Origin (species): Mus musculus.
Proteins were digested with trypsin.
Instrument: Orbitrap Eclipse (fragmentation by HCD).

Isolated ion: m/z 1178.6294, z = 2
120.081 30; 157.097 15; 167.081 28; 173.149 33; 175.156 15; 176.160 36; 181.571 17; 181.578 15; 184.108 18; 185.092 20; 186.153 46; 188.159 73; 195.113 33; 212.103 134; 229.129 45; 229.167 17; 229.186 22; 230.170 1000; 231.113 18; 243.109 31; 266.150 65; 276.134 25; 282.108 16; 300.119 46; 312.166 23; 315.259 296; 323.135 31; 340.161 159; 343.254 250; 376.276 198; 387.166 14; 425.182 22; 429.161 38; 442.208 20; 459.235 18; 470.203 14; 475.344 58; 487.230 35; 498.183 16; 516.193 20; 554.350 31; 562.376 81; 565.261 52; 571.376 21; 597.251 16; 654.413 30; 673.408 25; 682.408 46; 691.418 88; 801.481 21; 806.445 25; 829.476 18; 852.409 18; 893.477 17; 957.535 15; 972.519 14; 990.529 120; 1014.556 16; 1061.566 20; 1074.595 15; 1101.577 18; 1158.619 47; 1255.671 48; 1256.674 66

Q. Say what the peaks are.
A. 376.276 is y1+ +K(tmt) | 475.344 is y2+ +V | 562.376 is y3+ +S | 691.418 is y4+ +E | 806.445 is y5+ +D | 893.477 is y6+ +S | 990.529 is y7+ +P | 1061.566 is y8+ +A | 1158.619 is y9+ +P | 1255.671 is y10+ +P | 343.254 is b1+ +(tmt)-I | 554.350 is b3+ +PN | 682.408 is b4+ +Q | 829.476 is b5+ +F | 957.535 is b6+ +Q | 1014.556 is b7+ +G | 673.408 is y4-H2O+ | 972.519 is y7-H2O+ | 315.259 is a1+ | 654.413 is a4+ | 801.481 is a5+ | 266.150 is PPA internal | 282.108 is PSD-H2O internal | 300.119 is PSD internal | 340.161 is PNQ internal | 429.161 is PSDE internal | 487.230 is PNQF internal | 516.193 is PSDES internal | 565.261 is PPAPSD internal | 597.251 is PAPSDE internal | 120.081 is imm. F | 230.170 is intact tag | 1256.674 is y10+ M+1

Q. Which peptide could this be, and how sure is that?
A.
1. (tmt)-IPNQFQGSPPAPSDESVK(tmt) (0.99)

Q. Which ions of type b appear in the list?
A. b1, b3, b4, b5, b6 and b7.

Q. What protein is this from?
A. Heme-binding protein 1 (Hebp1, Q9R257), residues 104 to 121.

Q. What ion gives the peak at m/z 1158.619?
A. The ion at m/z 1158.619 is y9+, corresponding to the last 9 residues (PAPSDESVK), charge 1+.